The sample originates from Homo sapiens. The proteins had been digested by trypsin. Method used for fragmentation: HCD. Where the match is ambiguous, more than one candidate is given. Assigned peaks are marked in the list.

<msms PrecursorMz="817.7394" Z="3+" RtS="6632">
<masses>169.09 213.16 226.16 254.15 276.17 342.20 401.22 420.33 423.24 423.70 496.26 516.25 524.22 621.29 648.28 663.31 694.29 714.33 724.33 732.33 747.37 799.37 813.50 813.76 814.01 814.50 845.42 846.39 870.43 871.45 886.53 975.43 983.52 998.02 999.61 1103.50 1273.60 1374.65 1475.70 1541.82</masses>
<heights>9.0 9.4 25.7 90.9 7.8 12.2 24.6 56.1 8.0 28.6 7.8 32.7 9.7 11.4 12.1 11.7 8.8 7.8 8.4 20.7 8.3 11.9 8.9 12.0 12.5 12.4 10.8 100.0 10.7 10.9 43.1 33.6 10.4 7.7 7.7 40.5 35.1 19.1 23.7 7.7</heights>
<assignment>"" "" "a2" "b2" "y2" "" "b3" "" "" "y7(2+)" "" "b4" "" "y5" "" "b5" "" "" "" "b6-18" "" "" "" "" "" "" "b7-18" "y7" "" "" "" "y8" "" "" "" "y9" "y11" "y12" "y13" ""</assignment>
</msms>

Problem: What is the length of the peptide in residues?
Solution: The peptide is 21 residues long.

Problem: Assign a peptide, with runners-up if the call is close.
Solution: {"(+43.01)-PLFDFSLITTGIQEPQTDETR": "99%"}

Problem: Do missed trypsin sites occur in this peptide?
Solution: None.

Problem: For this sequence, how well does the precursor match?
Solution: Theoretical m/z = 817.7395, thus error = -0.1 ppm.